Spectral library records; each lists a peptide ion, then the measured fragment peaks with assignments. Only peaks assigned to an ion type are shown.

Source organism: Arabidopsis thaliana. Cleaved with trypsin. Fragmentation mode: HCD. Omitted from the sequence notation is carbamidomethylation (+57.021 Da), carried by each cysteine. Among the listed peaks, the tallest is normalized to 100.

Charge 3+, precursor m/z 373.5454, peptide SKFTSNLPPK
120.081 69 imm F
129.103 59 y(1)-H2O
130.087 15 y(1)-NH3
147.113 29 y(1)
171.113 10 y(3)²⁺
198.124 7 b(2)-H2O
216.135 9 b(2)
226.155 26 y(2)-H2O
244.166 91 y(2)
323.208 6 y(3)-H2O
341.219 100 y(3)
345.191 6 b(3)-H2O
363.203 5 b(3)
464.251 6 b(4)
665.328 5 b(6)
Probability: 99%

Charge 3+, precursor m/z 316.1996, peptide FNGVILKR
112.087 1 imm R-NH3
120.081 100 imm F
129.103 18 GV-CO internal
144.077 4 NG-CO internal
157.098 1 GV internal
158.092 2 y(1)-NH3
172.072 10 NG internal
175.119 26 y(1)
208.654 1 y(3)²⁺
242.187 1 LK internal
245.092 2 b(2)-NH3
262.120 1 b(2)
265.195 5 y(4)²⁺
270.183 1 GVI internal
271.140 5 NGV internal
286.188 5 y(2)-NH3
303.214 13 y(2)
319.140 2 b(3)
343.241 2 y(6)²⁺
391.749 2 y(7)-NH3²⁺
399.272 2 y(3)-NH3
416.299 25 y(3)
512.357 2 y(4)-NH3
529.383 31 y(4)
628.450 3 y(5)
685.476 3 y(6)
Probability: 99%